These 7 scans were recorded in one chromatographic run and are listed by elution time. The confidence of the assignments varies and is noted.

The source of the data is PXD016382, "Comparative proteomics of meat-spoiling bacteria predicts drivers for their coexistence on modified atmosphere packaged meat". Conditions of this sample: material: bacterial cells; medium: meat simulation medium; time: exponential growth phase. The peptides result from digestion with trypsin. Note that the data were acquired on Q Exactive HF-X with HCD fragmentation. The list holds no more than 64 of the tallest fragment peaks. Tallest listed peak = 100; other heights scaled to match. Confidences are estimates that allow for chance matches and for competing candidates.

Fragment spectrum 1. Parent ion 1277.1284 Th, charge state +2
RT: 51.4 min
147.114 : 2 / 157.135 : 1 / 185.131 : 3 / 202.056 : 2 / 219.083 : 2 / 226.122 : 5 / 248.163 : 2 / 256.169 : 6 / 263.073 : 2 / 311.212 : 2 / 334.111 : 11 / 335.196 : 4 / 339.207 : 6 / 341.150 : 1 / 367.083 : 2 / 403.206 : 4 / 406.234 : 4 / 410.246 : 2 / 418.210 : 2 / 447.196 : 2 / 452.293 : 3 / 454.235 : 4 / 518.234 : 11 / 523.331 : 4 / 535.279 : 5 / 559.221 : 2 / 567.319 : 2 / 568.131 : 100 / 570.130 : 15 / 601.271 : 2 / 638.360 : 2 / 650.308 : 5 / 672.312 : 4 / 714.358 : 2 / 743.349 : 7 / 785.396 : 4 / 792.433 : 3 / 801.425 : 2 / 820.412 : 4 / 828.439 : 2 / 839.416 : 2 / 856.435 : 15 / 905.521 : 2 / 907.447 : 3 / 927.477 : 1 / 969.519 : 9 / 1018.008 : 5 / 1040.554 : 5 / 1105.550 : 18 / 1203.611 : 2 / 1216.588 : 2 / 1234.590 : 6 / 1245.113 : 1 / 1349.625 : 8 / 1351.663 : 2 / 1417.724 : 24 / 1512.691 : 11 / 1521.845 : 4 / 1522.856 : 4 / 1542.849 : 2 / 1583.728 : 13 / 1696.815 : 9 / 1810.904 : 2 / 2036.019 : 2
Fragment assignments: 147.114 y1 +K, 248.163 y2 +T, 335.196 y3 +S, 406.234 y4 +A, 535.279 y5 +E, 650.308 y6 +D, 820.412 y8 +GL, 907.447 y9 +S, 1105.550 y11 +PT, 1234.590 y12 +E, 1349.625 y13 +D, 1512.691 y14 +Y, 1583.728 y15 +A, 1696.815 y16 +L, 1018.008 y19++ +PQI, 185.131 b2 +AL, 256.169 b3 +A, 403.206 b4 +M[Oxidation], 518.234 b5 +D, 743.349 b7 +PQ, 856.435 b8 +I, 969.519 b9 +L, 1040.554 b10 +A, 1203.611 b11 +Y, 1216.588 y12-H2O, 339.207 b4-CH4SO, 454.235 b5-CH4SO, 792.433 b8-CH4SO, 905.521 b9-CH4SO, 157.135 a2, 828.439 a8, 219.083 int. AM[Oxidation], 226.122 int. PQ, 263.073 int. M[Oxidation]D, 334.111 int. AM[Oxidation]D, 341.150 int. DPQ, 447.196 int. LAM[Oxidation]D, 452.293 int. PQIL, 523.331 int. PQILA
Peptide: ALAM[Oxidation]DPQILAYDEPTSGLDEASTK with an M+1 precursor 0.99

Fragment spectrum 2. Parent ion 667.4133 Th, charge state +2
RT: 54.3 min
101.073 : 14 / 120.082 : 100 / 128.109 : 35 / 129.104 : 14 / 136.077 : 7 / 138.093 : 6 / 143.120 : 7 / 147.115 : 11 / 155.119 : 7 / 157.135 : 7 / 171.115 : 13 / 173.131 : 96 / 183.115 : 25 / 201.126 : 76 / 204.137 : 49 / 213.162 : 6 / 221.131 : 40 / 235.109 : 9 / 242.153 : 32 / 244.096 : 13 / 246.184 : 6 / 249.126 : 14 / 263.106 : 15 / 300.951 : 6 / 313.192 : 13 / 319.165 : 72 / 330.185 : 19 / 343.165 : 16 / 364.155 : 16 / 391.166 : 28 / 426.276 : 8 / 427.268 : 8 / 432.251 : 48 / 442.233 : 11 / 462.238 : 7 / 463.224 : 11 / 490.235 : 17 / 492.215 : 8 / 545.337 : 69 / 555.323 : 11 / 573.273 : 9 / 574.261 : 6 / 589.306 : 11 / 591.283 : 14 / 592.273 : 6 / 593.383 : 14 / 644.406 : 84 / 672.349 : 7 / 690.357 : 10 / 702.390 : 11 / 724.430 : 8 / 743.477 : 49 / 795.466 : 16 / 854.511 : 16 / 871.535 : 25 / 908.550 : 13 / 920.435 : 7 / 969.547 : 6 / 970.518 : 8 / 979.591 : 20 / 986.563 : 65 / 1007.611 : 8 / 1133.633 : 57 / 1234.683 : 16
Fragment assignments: 147.115 y1 +K, 593.383 y5, 724.430 y6 +M, 795.466 y7 +A, 908.550 y8 +I, 979.591 y9 +A, 171.115 b2 +GL, 242.153 b3 +A, 426.276 b5 +IA, 129.104 y1-H2O, 143.120 a2
Peptide: GLAIAIAMPHVIK 0.90

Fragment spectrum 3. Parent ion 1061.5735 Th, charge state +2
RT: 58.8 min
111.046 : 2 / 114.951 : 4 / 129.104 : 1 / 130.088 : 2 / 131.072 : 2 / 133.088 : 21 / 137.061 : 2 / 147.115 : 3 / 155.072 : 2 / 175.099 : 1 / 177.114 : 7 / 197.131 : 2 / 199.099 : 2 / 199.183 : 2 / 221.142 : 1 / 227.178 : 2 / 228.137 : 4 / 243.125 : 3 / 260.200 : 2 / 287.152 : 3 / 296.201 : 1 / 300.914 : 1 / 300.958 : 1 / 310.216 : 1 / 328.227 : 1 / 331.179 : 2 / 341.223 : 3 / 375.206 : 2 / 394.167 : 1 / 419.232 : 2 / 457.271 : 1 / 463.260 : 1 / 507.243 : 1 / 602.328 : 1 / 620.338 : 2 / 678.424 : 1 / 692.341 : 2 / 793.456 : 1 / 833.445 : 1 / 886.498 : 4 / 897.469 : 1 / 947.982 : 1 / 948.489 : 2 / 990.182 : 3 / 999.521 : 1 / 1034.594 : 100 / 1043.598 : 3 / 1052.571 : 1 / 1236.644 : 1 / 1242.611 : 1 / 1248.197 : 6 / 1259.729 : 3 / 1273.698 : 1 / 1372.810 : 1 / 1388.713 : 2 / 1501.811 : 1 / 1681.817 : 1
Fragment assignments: 147.115 y1 +K, 260.200 y2 +I, 678.424 y6, 793.456 y7 +D, 1043.598 y9 +HI, 1273.698 y11 +TE, 1388.713 y12 +D, 1501.811 y13 +I, 897.469 y15++ +EY, 947.982 y16++ +T, 227.178 b2 +LL, 328.227 b3 +T, 457.271 b4 +E, 620.338 b5 +Y, 129.104 y1-H2O, 130.088 y1-NH3, 310.216 b3-H2O, 602.328 b5-H2O, 199.183 a2, 1052.571 p-NH3++, 948.489 y16++ M+1
Peptide: LLTEYIDTEHIDSFALIK with an M+1 precursor 0.90

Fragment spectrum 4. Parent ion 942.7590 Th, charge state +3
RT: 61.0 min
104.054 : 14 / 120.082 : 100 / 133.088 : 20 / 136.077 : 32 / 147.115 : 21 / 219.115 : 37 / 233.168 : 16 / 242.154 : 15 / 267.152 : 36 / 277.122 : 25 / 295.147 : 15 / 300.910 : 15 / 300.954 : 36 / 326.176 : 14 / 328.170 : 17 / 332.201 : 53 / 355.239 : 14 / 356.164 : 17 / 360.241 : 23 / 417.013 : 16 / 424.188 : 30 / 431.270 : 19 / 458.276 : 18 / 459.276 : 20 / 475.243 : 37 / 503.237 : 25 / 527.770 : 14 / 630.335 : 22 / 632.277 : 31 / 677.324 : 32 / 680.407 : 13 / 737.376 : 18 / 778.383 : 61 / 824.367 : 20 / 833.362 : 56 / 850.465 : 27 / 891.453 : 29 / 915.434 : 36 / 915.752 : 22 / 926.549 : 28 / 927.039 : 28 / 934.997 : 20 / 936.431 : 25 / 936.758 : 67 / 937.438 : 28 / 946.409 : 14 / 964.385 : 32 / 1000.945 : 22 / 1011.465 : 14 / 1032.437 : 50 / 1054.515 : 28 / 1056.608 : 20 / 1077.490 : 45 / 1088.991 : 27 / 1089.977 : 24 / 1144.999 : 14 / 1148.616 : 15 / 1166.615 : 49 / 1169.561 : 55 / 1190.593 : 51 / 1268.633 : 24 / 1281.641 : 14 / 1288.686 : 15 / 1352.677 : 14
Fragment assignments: 147.115 y1 +K, 360.241 y3 +GR, 677.324 y6 +SDD, 778.383 y7 +T, 891.453 y8 +L, 1054.515 y9 +Y, 527.770 y9++, 1169.561 y10 +D, 1268.633 y11 +V, 946.409 y16++, 1032.437 y18++ +GD, 1088.991 y19++ +L, 1144.999 y20-NH3++, 356.164 b3-NH3, 503.237 b4-NH3, 632.277 b5-NH3, 936.431 p-H2O+++, 936.758 p-NH3+++, 104.054 Imm-M, 120.082 Imm-F, 136.077 Imm-Y
Peptide: QPFFELGDM[Oxidation]TDEMVDYLTSDDGRK with an M+1 precursor 0.50; QPFFELGDMTDEM[Oxidation]VDYLTSDDGRK with an M+1 precursor 0.35; Q[Deamidated]PFFELGDM[Oxidation]TDEMVDYLTSDDGRK 0.05

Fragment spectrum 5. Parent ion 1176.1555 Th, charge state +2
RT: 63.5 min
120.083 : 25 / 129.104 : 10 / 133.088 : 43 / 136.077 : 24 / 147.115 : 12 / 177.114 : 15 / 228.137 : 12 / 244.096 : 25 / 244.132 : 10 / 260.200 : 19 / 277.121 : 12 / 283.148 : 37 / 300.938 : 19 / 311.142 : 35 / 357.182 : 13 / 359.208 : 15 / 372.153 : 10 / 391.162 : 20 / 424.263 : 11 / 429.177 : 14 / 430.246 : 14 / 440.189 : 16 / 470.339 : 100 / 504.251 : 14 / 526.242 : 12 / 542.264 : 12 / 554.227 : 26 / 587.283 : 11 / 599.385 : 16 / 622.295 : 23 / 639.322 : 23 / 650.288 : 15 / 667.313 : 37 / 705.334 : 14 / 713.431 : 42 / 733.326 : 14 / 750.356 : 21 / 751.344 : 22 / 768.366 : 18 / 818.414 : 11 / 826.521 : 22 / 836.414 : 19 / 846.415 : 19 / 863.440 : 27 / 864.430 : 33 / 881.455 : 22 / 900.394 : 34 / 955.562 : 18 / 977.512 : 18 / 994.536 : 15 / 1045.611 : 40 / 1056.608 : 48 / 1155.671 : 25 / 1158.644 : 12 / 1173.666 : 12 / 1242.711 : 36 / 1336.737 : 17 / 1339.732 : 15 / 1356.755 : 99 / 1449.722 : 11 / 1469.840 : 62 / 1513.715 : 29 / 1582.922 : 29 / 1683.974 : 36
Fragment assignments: 147.115 y1 +K, 260.200 y2 +L, 470.339 y4 +PI, 599.385 y5 +E, 713.431 y6 +N, 826.521 y7 +I, 955.562 y8 +E, 1056.608 y9 +T, 1155.671 y10 +V, 1242.711 y11 +S, 1356.755 y12 +N, 1469.840 y13 +I, 1582.922 y14 +L, 1683.974 y15 +T, 311.142 b2 +YF, 440.189 b3 +E, 554.227 b4 +N, 667.313 b5 +L, 768.366 b6 +T, 881.455 b7 +L, 994.536 b8 +I, 129.104 y1-H2O, 1339.732 y12-NH3, 650.288 b5-NH3, 750.356 b6-H2O, 751.344 b6-NH3, 863.440 b7-H2O, 864.430 b7-NH3, 977.512 b8-NH3, 283.148 a2, 639.322 a5, 228.137 int. NL, 244.096 int. EN, 277.121 int. FE, 357.182 int. ENL, 504.251 int. FENL, 120.083 Imm-F, 136.077 Imm-Y
Peptide: YFENLTLINSVTEINEPILK with an M+1 precursor 0.99

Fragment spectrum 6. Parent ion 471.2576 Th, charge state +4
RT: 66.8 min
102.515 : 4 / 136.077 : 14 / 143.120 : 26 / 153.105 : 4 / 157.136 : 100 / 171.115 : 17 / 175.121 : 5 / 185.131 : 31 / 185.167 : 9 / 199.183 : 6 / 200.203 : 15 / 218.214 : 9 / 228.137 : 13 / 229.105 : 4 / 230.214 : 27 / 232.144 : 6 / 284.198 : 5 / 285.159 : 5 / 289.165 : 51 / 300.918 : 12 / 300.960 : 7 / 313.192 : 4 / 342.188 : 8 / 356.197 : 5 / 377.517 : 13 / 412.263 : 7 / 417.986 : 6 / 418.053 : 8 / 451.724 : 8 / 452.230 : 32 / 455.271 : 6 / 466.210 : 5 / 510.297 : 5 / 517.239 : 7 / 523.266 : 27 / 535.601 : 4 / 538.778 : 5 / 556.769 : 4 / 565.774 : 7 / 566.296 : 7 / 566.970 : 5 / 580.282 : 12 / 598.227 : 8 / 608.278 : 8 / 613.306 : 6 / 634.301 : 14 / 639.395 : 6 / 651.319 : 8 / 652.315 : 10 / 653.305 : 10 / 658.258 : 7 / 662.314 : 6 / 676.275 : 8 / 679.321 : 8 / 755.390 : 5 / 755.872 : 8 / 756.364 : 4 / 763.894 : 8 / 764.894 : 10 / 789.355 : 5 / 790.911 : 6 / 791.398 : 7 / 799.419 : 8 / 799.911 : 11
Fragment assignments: 175.121 y1 +R, 232.144 y2 +G, 289.165 y3 +G, 452.230 y4 +Y, 523.266 y5 +A, 676.275 y6 +E[Cation:Al], 789.355 y7 +I, 451.724 y8++ +L, 517.239 y9++ +M, 565.774 y10++ +P, 799.911 y15++, 185.131 b2 +AI, 284.198 b3 +V, 412.263 b5 +AG, 639.395 b7 +LN, 658.258 y6-H2O, 556.769 y10-H2O++, 613.306 y11-H2O++, 755.390 y14-H2O++, 755.872 y14-NH3++, 790.911 y15-H2O++, 791.398 y15-NH3++, 157.136 a2, 143.120 int. VA-CO, 171.115 int. VA, 228.137 int. LN, 229.105 int. PM, 285.159 int. GLN, 342.188 int. LPM, 356.197 int. AGLN, 455.271 int. LPML, 608.278 int. PMLIE[Cation:Al], 136.077 Imm-Y
Peptide: AIVAGLNLPMLIEAYGGR plus an aluminium ion in place of three protons (+23.958 Da), site not determined 0.90

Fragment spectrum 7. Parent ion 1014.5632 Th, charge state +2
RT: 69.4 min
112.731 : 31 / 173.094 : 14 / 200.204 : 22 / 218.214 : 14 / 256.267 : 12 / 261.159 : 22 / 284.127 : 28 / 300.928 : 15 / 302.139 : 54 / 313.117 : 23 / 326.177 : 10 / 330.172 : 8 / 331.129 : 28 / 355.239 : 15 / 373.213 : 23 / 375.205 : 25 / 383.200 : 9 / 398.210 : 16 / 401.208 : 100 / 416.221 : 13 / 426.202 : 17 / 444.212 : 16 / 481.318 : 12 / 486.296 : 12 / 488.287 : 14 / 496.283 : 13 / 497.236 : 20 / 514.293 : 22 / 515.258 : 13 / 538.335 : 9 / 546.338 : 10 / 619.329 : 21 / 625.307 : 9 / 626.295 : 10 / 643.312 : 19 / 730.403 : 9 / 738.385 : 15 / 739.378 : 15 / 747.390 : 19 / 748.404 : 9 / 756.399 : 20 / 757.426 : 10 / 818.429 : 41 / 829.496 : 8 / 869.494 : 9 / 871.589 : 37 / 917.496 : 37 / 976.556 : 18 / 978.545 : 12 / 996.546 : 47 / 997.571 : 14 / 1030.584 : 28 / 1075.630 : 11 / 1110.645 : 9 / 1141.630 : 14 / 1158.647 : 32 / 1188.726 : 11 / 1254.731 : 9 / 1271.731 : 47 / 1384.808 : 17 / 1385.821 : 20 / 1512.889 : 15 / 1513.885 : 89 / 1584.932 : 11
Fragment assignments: 261.159 y3 +GGK, 375.205 y4 +N, 488.287 y5 +L, 619.329 y6 +M, 747.390 y7 +Q, 818.429 y8 +A, 917.496 y9 +V, 1030.584 y10 +I, 1158.647 y11 +Q, 1271.731 y12 +L, 1384.808 y13 +I, 1512.889 y14 +Q, 331.129 b3 +ESN, 444.212 b4 +L, 515.258 b5 +A, 643.312 b6 +Q, 756.399 b7 +I, 313.117 b3-H2O, 426.202 b4-H2O, 497.236 b5-H2O, 625.307 b6-H2O, 738.385 b7-H2O, 739.378 b7-NH3, 416.221 a4, 355.239 int. QIL, 1385.821 y13 M+1, 1513.885 y14 M+1
Peptide: ESNLAQILQIVAQMLNGGK with an M+1 precursor 0.99